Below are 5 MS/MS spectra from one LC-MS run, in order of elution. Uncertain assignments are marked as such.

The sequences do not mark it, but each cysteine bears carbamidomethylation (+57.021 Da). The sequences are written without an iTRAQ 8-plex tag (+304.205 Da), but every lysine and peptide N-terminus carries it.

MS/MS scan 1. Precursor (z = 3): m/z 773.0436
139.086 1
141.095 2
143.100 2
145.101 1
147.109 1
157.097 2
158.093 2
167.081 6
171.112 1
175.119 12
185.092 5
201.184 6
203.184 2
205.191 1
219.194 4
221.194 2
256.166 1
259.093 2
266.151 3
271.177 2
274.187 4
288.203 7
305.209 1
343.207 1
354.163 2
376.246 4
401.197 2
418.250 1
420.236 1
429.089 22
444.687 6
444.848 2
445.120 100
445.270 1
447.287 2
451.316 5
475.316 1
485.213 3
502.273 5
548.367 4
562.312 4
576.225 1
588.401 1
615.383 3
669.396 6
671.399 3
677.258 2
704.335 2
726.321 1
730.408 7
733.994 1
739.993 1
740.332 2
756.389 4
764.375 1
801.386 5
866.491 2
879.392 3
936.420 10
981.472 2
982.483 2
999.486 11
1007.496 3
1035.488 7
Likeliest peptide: AADSDDGVPSVPTPSDGGVNR
Confidence: 0.99
Interpreted peaks: 158.09 -> y1-NH3, 175.12 -> y1, 305.21 -> intact tag, 376.25 -> b1, 401.20 -> y8++, 447.29 -> b2, 502.27 -> y5, 562.31 -> b3, 704.34 -> y7, 764.38 -> b5, 801.39 -> y8, 879.39 -> b6, 936.42 -> b7, 981.47 -> y10-H2O, 982.48 -> y10-H2O isotope, 999.49 -> y10, 1007.50 -> a8, 1035.49 -> b8

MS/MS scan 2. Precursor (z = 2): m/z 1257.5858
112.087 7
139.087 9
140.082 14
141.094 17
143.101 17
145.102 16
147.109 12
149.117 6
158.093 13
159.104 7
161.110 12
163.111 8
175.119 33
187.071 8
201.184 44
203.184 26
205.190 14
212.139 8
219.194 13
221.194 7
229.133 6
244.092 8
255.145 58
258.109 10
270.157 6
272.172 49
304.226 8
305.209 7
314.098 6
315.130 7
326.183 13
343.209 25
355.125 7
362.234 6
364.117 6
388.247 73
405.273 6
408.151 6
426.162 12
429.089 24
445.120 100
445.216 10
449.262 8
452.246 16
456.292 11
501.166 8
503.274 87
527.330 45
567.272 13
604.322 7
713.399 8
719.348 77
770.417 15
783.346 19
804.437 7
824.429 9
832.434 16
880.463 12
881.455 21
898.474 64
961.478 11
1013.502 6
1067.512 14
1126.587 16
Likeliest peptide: M(+15.99)DTDLETM(+15.99)DLDQGGEALAPR
Confidence: 0.99
Interpreted peaks: 112.09 -> immonium R-NH3, 158.09 -> y1-NH3, 175.12 -> y1, 244.09 -> internal GGE, 255.15 -> y2-NH3, 258.11 -> internal GEA, 272.17 -> y2, 305.21 -> intact tag, 315.13 -> internal GGEA, 326.18 -> y3-NH3, 343.21 -> y3, 364.12 -> internal TM(+15.99)D, 452.25 -> b1, 456.29 -> y4, 503.27 -> b2-CH4SO, 527.33 -> y5, 567.27 -> b2, 604.32 -> b3-CH4SO, 713.40 -> y7, 719.35 -> b4-CH4SO, 770.42 -> y8, 783.35 -> b4, 832.43 -> b5-CH4SO, 880.46 -> y9-H2O, 881.46 -> y9-NH3, 898.47 -> y9, 961.48 -> b6-CH4SO, 1013.50 -> y10, 1126.59 -> y11

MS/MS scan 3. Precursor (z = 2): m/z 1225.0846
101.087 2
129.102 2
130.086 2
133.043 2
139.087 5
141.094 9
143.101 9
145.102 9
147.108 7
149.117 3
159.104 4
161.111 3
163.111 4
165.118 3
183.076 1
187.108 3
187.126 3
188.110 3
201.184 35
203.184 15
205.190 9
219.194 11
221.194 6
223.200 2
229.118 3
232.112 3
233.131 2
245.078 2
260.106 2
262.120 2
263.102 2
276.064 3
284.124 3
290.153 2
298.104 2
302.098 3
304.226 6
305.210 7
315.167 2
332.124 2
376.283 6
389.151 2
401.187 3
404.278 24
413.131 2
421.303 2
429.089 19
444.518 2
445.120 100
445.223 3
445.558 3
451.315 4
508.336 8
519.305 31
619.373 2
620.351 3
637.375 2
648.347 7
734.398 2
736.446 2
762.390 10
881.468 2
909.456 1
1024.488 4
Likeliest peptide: VDENFDCVEADDVEGK
Confidence: 0.99
Interpreted peaks: 133.04 -> immonium C(cam), 302.10 -> internal ADD, 305.21 -> intact tag, 376.28 -> a1, 389.15 -> internal CVE, 404.28 -> b1, 451.32 -> y1, 508.34 -> y2, 519.31 -> b2, 619.37 -> y3-H2O, 620.35 -> a3, 637.38 -> y3, 648.35 -> b3, 734.40 -> a4, 736.45 -> y4, 762.39 -> b4, 881.47 -> a5, 909.46 -> b5, 1024.49 -> b6

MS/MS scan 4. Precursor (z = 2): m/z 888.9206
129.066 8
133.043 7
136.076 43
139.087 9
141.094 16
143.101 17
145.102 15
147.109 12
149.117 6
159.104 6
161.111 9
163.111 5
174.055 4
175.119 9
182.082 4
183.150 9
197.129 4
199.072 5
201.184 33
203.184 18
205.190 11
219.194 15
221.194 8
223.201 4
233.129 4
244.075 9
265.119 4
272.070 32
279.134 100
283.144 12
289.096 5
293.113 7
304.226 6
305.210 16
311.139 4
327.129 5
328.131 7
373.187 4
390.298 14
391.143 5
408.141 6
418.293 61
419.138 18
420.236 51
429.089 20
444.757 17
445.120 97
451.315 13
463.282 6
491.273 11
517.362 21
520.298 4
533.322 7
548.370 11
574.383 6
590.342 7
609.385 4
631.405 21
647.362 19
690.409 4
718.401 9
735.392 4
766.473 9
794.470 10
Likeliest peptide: not identified

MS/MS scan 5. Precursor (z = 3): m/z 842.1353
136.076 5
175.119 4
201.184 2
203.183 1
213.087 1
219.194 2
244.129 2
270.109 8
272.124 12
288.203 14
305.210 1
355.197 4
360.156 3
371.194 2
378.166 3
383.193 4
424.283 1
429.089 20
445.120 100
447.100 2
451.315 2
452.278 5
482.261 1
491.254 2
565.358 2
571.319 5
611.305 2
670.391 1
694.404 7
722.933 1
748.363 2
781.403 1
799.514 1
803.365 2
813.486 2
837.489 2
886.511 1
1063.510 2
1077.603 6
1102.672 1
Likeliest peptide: unidentified

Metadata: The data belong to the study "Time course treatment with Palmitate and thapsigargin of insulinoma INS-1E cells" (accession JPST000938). This one is from Rattus rattus. Proteins digested, iTRAQ 8-plex labelled, pooled, fractionated by liquid chromatography (fractions each run separately), analysed by LC-MS/MS on LTQ Orbitrap Velos. Conditions of this sample: material: INS-1E insulinoma cells; strain: INS-1E. Proteins were digested with trypsin. Fragmentation was carried out by HCD, with LTQ Orbitrap Velos as the instrument.